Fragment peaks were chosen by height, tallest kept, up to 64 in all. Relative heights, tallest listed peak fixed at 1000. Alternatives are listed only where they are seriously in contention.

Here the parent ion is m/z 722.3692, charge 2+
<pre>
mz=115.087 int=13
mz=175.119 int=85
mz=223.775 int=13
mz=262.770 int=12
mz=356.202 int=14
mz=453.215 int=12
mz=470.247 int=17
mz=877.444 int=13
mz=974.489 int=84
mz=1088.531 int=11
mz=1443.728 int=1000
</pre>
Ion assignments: a2 (115.09), y1 (175.12), b4 (356.20), b5-NH3 (453.22), b5 (470.25), y7 (877.44), y8 (974.49), y9 (1088.53), precursor (1443.73)
Leading candidate: AAGRNPMNC[Carbamidomethyl]ILAR
ID confidence: good
Lower-ranked matches: none
Calculated monoisotopic mass: 1442.7235 Da | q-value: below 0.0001 | Source protein: 2,3-bisphosphoglycerate-independent phosphoglycerate mutase (apgM, A0A060HI05) | Position in protein: 240-252 | Neutral mass: 1442.724 Da | Residues the ladder does not order: A1-R4, M7-A12

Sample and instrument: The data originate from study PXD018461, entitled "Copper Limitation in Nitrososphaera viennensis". The sample is from Nitrososphaera viennensis EN76. The study examines how the soil ammonia-oxidizing archaeon Nitrososphaera viennensis responds to copper limitation induced by the chelator TETA. Transcriptomics compared copper-limited and copper-replete cultures. Proteomics covered only two copper-limited cultures harvested on day 13, with no control proteomes. Sample conditions: strain: EN76; material: cells; treatment: copper limitation (TETA chelator); time: 13 days; extract: TRIzol protein extract. Peptides were produced with trypsin as the protease. Measured on Q Exactive Plus. Fragment peaks have been charge-reduced to 1+ wherever their charge could be determined.